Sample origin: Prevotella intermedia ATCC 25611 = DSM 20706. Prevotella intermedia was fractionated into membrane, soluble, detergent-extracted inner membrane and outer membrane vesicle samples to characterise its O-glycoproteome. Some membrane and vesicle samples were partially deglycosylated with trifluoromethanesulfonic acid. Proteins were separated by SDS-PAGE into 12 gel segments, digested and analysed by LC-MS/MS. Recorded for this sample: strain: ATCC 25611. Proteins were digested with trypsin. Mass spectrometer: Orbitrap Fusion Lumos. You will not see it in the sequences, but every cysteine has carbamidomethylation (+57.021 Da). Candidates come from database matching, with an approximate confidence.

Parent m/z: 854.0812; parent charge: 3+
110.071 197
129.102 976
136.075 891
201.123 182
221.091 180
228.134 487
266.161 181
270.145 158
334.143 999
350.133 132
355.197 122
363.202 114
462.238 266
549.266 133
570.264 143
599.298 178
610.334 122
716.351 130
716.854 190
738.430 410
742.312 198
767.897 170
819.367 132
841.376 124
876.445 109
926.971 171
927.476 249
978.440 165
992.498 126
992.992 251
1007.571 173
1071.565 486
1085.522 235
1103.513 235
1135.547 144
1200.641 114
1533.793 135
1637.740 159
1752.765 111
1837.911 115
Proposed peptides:
  GGIYGEMGYVYNGKPVYLHKPM[Oxidation]A (tentative)
  GGLYGEMGYVYNGKPVYLHKPM[Oxidation]A (tentative)
  GGIYGEMGYVYNGKPVYLHKP[Oxidation]MA (doubtful)
Fragment matches, assuming the first:
110.071,immonium H
136.075,immonium Y
221.091,int YG
228.134,b3
266.161,int HK
270.145,y3-CH4SO
334.143,y3
350.133,int YGE
462.238,y4
599.298,y5
610.334,int PVYLH
738.430,int PVYLHK
926.971,y16^2+
927.476,y16^2+ 13C
992.498,y17^2+
992.992,y17^2+ 13C
1007.571,y9-CH4SO
1071.565,y9
1085.522,y19^2+
1533.793,y13